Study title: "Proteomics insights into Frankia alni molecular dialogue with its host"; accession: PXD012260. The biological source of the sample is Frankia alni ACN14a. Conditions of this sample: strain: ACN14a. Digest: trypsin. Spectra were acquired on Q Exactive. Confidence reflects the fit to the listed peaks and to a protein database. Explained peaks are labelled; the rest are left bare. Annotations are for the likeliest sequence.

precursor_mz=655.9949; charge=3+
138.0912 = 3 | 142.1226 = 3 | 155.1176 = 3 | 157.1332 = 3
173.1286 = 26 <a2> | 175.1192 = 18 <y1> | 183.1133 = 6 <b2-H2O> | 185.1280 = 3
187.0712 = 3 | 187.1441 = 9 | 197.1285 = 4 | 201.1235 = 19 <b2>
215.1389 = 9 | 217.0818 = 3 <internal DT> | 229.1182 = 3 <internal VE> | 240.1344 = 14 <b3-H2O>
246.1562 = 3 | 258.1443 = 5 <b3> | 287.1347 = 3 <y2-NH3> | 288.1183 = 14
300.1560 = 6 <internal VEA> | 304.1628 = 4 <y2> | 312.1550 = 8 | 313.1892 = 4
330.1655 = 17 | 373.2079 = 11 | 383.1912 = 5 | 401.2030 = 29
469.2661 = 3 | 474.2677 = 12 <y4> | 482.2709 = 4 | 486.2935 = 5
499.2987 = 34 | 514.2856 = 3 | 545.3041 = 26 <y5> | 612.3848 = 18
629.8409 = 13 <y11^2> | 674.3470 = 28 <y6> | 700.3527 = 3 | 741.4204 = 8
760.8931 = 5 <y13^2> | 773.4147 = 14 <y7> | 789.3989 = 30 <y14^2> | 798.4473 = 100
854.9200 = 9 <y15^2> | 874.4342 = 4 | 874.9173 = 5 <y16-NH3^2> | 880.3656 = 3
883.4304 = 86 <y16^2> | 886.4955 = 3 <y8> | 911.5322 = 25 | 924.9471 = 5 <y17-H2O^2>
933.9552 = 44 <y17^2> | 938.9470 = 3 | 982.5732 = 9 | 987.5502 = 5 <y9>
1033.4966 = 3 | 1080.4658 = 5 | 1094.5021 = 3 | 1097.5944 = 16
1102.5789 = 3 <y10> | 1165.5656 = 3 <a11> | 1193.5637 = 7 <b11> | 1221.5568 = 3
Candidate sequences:
  VTGMGFDRDTLVEAGIER (confidence 0.99)
PTMs: none
Elemental formula: C83H136N24O29S
Error: +0.1 ppm
Intensity explained: 51%
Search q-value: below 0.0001
Protein: Trk system potassium uptake protein trkA (K(+)-uptake protein trkA) (FRAAL2085, Q0RP01)
Location: 63-80
Protein's organism: Frankia alni
Observed mass: 1964.963 Da
Further peaks fit a co-eluting peptide: LTDAIGEIPGVAR (2+), giving b2 at 215.1389, y2 at 246.1562, b3 at 330.1655, b4 at 401.2030, y5 at 499.2987, b5 at 514.2856, y6 at 612.3848, b7 at 700.3527, y7 at 741.4204, y8 at 798.4473, y9 at 911.5322, y10 at 982.5732, y11 at 1097.5944